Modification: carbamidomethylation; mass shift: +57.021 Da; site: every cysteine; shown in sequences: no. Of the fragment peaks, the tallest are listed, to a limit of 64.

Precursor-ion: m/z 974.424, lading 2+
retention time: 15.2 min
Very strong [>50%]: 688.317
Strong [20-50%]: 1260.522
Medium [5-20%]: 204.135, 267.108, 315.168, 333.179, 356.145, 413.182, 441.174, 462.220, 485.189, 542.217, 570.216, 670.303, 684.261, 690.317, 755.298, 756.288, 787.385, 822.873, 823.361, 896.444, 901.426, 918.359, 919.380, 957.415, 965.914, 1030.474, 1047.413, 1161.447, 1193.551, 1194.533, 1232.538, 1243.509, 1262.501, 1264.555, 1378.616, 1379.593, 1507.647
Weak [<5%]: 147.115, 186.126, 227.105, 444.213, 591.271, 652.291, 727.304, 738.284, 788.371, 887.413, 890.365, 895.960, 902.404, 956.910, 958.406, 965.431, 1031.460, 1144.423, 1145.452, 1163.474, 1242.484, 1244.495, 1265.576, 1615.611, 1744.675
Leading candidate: SSEHENAYENVPEEEGK [very high, 99%]
Chemical formula: C80H118N22O35; Calculated monoisotopic mass: 1946.8130 Da; Explained intensity: 78%; Protein match: PDZK1-interacting protein 1 (PDZK1IP1, Q13113); Location: 92-108; Order not shown by the fragments: S1-E3
Assignments:
y1	147.115
y2-H2O	186.126
y2	204.135
internal-PE	227.105
internal-EH	267.108
y3-H2O	315.168
y3	333.179
internal-PEE	356.145
a4	413.182
b4	441.174
y4-H2O	444.213
y4	462.220
internal-PEEE	485.189
b5	570.216
y5	591.271
y6-H2O	670.303
b6	684.261
y6	688.317
a7	727.304
b7	755.298
y7	787.385
y14²⁺	822.873
a8	890.365
y8	901.426
b8	918.359
parent-NH3²⁺	965.914
y9	1030.474
b9	1047.413
b10-NH3	1144.423
b10	1161.447
y10	1193.551
b11-NH3	1243.509
b11	1260.522
y11	1264.555
y12	1378.616
y13	1507.647
b15	1744.675

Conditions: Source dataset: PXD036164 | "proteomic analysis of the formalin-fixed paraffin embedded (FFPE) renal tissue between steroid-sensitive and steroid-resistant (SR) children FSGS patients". The sample was prepared from Homo sapiens. Recorded for this sample: material: kidney biopsy, formalin-fixed paraffin-embedded; clinical group: focal segmental glomerulosclerosis (children). The sample was digested using trypsin. MS instrument: Q Exactive HF | fragmentation: HCD.